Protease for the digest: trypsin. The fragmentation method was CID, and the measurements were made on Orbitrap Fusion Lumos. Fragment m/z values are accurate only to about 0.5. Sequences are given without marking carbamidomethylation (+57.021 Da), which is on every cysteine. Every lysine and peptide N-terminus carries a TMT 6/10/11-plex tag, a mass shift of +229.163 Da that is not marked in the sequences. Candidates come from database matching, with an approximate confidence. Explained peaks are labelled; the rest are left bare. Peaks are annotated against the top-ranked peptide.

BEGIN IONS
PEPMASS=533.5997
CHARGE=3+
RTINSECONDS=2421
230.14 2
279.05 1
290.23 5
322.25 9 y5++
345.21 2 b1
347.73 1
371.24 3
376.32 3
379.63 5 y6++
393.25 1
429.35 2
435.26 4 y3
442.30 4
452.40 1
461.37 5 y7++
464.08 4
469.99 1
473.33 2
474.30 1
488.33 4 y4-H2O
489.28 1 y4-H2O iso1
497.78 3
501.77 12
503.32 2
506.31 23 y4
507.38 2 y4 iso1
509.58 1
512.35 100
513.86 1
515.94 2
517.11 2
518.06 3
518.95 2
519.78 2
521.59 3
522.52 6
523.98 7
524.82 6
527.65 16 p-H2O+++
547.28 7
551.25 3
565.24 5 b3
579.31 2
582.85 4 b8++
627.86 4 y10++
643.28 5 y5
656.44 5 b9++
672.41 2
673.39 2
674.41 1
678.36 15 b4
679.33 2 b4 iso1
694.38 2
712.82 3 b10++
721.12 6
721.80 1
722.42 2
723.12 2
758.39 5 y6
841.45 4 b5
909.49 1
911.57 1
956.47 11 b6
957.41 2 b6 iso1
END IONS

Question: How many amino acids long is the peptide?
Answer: 11 residues.

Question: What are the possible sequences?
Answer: {"DYGLYDHAM(ox)LR": 0.99}

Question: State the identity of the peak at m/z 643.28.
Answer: That peak, m/z 643.28, is y5: the last 5 residues (HAMLR), charge 1+.